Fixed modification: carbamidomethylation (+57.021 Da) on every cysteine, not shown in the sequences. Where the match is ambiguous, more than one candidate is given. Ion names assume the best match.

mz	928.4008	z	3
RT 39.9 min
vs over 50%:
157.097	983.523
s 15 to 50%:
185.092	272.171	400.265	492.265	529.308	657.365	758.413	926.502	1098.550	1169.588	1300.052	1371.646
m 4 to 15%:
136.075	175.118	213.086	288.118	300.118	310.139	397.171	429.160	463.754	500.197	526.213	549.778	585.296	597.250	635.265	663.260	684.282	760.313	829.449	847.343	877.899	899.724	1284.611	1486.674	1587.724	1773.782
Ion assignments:
* 175.118 = y1
* 272.171 = y2
* 400.265 = y3
* 529.308 = y4
* 657.365 = y5
* 758.413 = y6
* 829.449 = y7
* 926.502 = y8
* 463.754 = y8(2+)
* 983.523 = y9
* 492.265 = y9(2+)
* 1098.550 = y10
* 549.778 = y10(2+)
* 1169.588 = y11
* 585.296 = y11(2+)
* 1284.611 = y12
* 1371.646 = y13
* 1486.674 = y14
* 1587.724 = y15
* 1773.782 = y17
* 1300.052 = y24(2+)
* 185.092 = b2
* 397.171 = b4
* 684.282 = b7
* 847.343 = b8
* 157.097 = a2
* 213.086 = int(PD)
* 288.118 = int(SEA)
* 300.118 = int(PDS)
* 310.139 = int(PPD)
* 429.160 = int(PDSE)
* 500.197 = int(PDSEA)
* 526.213 = int(PPDSE)
* 597.250 = int(PPDSEA)
* 663.260 = int(PDSEAY)
* 136.075 = immonium Y
Proposed peptides:
#1 SPPDSEAYYGETDSDADGPATQEKPR (0.99)
Elemental formula: C116H171N31O49
Explained intensity: 94%
Bond coverage: 20 of 25
Source protein: Synaptopodin 2-like protein (SYNPO2L, Q9H987)

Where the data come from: organism=Homo sapiens. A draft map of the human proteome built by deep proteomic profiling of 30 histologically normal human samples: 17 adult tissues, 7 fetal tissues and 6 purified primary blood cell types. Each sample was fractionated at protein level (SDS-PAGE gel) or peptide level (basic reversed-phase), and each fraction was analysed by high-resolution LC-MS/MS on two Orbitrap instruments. enzyme=trypsin. Fragmented by HCD.